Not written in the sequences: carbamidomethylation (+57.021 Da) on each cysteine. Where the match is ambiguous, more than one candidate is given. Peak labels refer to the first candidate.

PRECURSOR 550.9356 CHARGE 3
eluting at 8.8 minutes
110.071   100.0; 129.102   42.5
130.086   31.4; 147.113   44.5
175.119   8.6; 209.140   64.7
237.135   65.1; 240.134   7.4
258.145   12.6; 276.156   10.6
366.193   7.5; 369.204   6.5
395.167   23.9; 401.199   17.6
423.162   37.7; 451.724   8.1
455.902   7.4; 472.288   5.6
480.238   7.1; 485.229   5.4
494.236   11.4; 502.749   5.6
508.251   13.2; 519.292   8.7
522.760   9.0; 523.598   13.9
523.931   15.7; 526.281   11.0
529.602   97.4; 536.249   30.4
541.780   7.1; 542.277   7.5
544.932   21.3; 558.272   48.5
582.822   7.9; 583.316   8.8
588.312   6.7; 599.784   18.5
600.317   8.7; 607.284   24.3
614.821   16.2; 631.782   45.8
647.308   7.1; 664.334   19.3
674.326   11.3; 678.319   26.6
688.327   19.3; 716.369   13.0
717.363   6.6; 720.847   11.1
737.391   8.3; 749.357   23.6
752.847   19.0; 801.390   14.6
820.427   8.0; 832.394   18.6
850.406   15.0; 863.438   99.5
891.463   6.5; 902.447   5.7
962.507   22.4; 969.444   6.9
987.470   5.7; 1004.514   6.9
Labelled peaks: 147.113: y1 +K | 276.156: y2 +E | 664.334: y5 +QM[Oxidation]I | 801.390: y6 +H | 401.199: y6 2+ | 902.447: y7 +T | 451.724: y7 2+ | 522.760: y9 2+ +AA | 614.821: y11 2+ +LA | 455.902: y12 3+ +H | 423.162: b4 | 536.249: b5 +L | 607.284: b6 +A | 678.319: b7 +A | 749.357: b8 +A | 850.406: b9 +T | 987.470: b10 +H | 494.236: b10 2+ | 631.782: b12 2+ +QM[Oxidation] | 688.327: b13 2+ +I | 752.847: b14 2+ +E | 129.102: y1-H2O | 130.086: y1-NH3 | 258.145: y2-H2O | 647.308: y5-NH3 | 737.391: y6-CH4SO | 369.204: y6-CH4SO 2+ | 582.822: y11-CH4SO 2+ | 832.394: b9-H2O | 485.229: b10-H2O 2+ | 395.167: a4 | 508.251: a5 | 529.602: precursor-CH4SO 3+ | 544.932: precursor-H2O 3+ | 110.071: immonium H
Match: [Gln->pyro-Glu]-QSSHLAAATHQM[Oxidation]IEK
Conf.: almost certain
Next best: nothing close
Modifications: cyclisation to pyroglutamate on the N-terminus and oxidation on M12
Molecular formula: C69H111N21O24S
Mass error: +1.1 ppm
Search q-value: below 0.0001
Organism: Scophthalmus maximus
Precursor neutral mass: 1649.785 Da
Probable second peptide in the scan: HVFQAEVNR/2 at m/z 550.29, with 175.119: y1 | 237.135: b2 | 588.312: y5 | 716.369: y6 | 863.438: y7 | 962.507: y8

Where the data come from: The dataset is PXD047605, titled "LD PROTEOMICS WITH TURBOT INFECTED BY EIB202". organism=Scophthalmus maximus. Sample details: material: liver lipid droplets; time: 48 hours post-injection; treatment: PBS injection (control). Peptides were produced with trypsin as the protease. Tandem mass spectra were obtained on Q Exactive HF by means of HCD fragmentation.